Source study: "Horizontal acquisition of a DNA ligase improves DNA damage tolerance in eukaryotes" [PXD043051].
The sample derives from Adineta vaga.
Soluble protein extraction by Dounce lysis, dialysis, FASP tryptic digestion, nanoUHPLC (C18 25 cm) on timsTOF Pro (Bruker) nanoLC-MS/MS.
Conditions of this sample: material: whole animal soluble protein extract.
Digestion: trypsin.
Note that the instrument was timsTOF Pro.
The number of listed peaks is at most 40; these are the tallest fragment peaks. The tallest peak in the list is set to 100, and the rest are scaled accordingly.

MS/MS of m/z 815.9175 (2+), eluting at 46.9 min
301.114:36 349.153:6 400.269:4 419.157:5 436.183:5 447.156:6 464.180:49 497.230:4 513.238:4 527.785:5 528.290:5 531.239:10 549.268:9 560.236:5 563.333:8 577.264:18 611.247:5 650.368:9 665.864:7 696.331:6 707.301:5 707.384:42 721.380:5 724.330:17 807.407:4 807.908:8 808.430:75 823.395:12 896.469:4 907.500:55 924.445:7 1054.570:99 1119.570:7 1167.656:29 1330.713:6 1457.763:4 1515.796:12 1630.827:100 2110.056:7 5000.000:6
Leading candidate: DGQYIFVTGSYKPR 99%
Mods: none; Chemical formula: C75H111N19O22; Backbone bonds with an ion: 10 of 13; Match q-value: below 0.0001
Ion assignments:
301.11 → b3
349.15 → internal GQY
400.27 → y3
436.18 → a4
447.16 → b4-NH3
464.18 → b4
527.79 → y9^2
528.29 → y9^2+i
549.27 → a5
560.24 → b5-NH3
563.33 → y4
577.26 → b5
650.37 → y5
665.86 → y11^2
696.33 → a6
707.30 → b6-NH3
707.38 → y6
721.38 → y12-NH3^2
724.33 → b6
807.41 → p-NH3^2
807.91 → p-NH3^2+i
808.43 → y7
823.40 → b7
907.50 → y8
924.45 → b8
1054.57 → y9
1167.66 → y10
1330.71 → y11
1515.80 → y13
1630.83 → p